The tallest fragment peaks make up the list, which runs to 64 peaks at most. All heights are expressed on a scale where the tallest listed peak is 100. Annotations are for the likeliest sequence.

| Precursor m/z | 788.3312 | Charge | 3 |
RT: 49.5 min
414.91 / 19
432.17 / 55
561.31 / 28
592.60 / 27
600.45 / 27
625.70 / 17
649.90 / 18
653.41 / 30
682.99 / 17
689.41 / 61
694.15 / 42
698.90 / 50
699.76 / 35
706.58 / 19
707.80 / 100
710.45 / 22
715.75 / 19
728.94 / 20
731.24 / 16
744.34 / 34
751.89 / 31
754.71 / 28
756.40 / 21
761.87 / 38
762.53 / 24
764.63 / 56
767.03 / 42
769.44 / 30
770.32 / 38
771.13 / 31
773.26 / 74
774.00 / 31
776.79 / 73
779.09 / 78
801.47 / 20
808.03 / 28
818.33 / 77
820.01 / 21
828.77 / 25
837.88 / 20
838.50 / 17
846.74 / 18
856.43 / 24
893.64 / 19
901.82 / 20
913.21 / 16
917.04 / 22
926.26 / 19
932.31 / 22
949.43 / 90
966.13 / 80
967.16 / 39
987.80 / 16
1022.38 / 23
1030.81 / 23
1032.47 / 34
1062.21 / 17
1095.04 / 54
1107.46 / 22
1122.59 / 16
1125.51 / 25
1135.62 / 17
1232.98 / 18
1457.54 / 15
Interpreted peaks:
432.17  y_3 +QER
561.31  y_4 +E
689.41  y_5 +Q
818.33  y_6 +E
949.43  y_7 +M
1135.62  y_8 +W
625.70  y_9^2 +D
913.21  y_15^2
1032.47  y_17^2 +TH
1125.51  y_19^2 +GE
653.41  b_6
710.45  b_7 +G
707.80  b_13^2
773.26  b_14^2 +M
837.88  b_15^2 +E
901.82  b_16^2 +Q
1030.81  b_18^2 +EQ
1095.04  b_19^2 +E
932.31  y_7-NH3
828.77  b_15-H2O^2
698.90  b_13-H2O^2 or y_10^2
966.13  b_17^2 or b_10
Top hit: IGETHDGGAQM[Oxidation]DWMEQEQER
Match probability: 0.98
Modifications: oxidation on M11 | Chemical formula: C95H143N29O38S2 | Theoretical neutral mass: 2361.9590 Da | Cleavages seen: 14 of 19 | Taxon: Eubacterium maltosivorans | Order not fixed by the main ion series: G2-E3, T4-H5, G8-M11

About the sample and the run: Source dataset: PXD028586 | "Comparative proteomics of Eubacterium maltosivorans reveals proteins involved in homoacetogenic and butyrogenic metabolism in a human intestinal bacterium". Sample organism: Eubacterium maltosivorans. Eubacterium maltosivorans, a human intestinal acetogen, was grown on lactate plus acetate, on H2/CO2, or on glucose to find proteins involved in lactate use and in the Wood-Ljungdahl pathway. Cell proteomes from each growth condition (three biological replicates each) were compared. Conditions of this sample: material: cells; time: late exponential phase. The proteins were cleaved with trypsin. Tandem mass spectra were obtained on LTQ Orbitrap by means of CID fragmentation. Fragments were measured at unit resolution, so match them within 0.5 m/z.